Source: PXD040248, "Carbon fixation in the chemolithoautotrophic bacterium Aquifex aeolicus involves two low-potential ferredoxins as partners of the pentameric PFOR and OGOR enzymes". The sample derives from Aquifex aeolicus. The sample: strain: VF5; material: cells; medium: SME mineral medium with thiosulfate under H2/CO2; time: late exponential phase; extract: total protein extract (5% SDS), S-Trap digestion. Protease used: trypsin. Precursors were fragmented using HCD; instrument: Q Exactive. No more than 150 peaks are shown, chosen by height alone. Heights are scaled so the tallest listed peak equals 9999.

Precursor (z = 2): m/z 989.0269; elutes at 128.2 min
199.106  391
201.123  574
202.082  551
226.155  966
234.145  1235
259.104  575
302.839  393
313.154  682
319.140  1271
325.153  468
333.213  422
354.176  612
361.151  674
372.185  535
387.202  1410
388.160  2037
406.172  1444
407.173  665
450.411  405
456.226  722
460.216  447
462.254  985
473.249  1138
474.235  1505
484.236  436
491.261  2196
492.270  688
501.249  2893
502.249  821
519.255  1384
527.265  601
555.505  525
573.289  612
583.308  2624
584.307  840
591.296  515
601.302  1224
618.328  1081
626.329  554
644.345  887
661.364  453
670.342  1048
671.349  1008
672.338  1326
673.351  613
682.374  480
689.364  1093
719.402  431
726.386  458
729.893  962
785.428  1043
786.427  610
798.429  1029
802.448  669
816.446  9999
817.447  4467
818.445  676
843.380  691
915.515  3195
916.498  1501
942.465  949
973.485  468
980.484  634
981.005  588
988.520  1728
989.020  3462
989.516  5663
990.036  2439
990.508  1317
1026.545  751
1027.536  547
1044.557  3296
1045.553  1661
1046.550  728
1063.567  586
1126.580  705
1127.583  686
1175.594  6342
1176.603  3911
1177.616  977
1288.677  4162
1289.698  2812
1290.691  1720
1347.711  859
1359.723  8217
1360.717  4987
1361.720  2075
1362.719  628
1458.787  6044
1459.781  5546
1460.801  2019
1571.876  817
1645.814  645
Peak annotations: 234.145: y2, 333.213: y3, 462.254: y4, 591.296: y5, 719.402: y6, 816.446: y7, 915.515: y8, 1044.557: y9, 1175.594: y10, 1288.677: y11, 1359.723: y12, 1458.787: y13, 729.893: y13^2+, 1571.876: y14, 319.140: b3, 406.172: b4, 519.255: b5, 618.328: b6, 689.364: b7, 802.448: b8, 573.289: y5-H2O, 798.429: y7-H2O, 1026.545: y9-H2O, 1027.536: y9-NH3, 388.160: b4-H2O, 501.249: b5-H2O, 601.302: b6-NH3, 672.338: b7-NH3, 785.428: b8-NH3, 491.261: a5, 661.364: a7, 989.020: parent^2+, 201.123: internal SI, 202.082: internal NS, 226.155: internal PK, 259.104: internal GNS, 372.185: internal GNSI, 583.308: internal PKEEV, 670.342: internal PKEEVS, 407.173: b4 M+1, 502.249: b5-H2O M+1, 584.307: internal PKEEV M+1, 786.427: b8-NH3 M+1, 817.447: y7 M+1, 818.445: y7 M+2, 989.516: parent^2+ M+1, 1045.553: y9 M+1, 1046.550: y9 M+2, 1176.603: y10 M+1, 1177.616: y10 M+2, 1360.717: y12 M+1, 1361.720: y12 M+2, 1362.719: y12 M+3, 1459.781: y13 M+1
Potential peptides: {"FGNSIVALMEVPKEEVSK": "fairly confident"}
Chemical formula: C88H145N21O28S | Calculated mass: 1976.0289 Da | Explained intensity: 76% | Bond coverage: 14 of 17 | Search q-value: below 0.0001 | Species: Aquifex aeolicus | Observed mass: 1976.039 Da | Order not shown by the fragments: F1-N3, S17-K18